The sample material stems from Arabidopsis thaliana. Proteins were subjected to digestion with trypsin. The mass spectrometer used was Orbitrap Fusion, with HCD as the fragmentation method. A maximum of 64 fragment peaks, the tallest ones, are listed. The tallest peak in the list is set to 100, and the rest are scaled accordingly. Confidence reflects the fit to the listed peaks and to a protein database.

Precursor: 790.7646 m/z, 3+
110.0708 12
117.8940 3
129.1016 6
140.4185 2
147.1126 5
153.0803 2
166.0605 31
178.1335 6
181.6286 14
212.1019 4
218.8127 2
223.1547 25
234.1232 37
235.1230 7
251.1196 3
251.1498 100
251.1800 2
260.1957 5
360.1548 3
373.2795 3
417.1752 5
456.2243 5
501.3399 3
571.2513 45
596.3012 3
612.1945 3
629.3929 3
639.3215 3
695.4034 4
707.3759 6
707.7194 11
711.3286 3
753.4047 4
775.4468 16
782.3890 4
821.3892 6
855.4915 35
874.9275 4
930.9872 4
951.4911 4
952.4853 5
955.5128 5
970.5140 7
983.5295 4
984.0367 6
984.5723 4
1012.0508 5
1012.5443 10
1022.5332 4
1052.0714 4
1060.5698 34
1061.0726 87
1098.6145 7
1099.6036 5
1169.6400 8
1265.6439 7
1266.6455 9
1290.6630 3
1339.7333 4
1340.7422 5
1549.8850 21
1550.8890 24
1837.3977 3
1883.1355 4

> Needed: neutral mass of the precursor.
By the relation M = (m/z − 1.00728) × 3, M is 2369.272 Da.

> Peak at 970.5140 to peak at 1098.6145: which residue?
The step is 128.1005; lysine (K) has residue mass 128.0950 and matches it.

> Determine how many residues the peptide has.
The peptide has 23 residues.

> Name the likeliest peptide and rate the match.
LHPGGPFDPLGLAKDPEQGALLK (confidence 99%)

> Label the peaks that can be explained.
251.1498 = b2; 571.2513 = PGGPFD internal; 855.4915 = y8; 1060.5698 = y21^2; 223.1547 = a2; 1550.8890 = y15 isotope; 1549.8850 = y15; 775.4468 = y15^2; 110.0708 = imm. H; 1012.5443 = y20^2 isotope; 1169.6400 = y11; 1098.6145 = y10; 970.5140 = y9; 821.3892 = b8; 129.1016 = y1-H2O; 984.0367 = y19^2 isotope; 1012.0508 = y20^2; 147.1126 = y1; 260.1957 = y2; 1340.7422 = y13 isotope; 417.1752 = GPFD internal; 456.2243 = PGGPF internal; 1339.7333 = y13; 983.5295 = y19^2; 212.1019 = PGG internal; 373.2795 = y3; 596.3012 = PEQGAL internal; 629.3929 = y6; 501.3399 = y5; 360.1548 = PFD internal

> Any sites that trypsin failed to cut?
Cleavage did not occur after K14; the total is 1.

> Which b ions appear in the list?
b2 and b8.

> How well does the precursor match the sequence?
A theoretical m/z of 790.7654 puts the error at -1.0 ppm.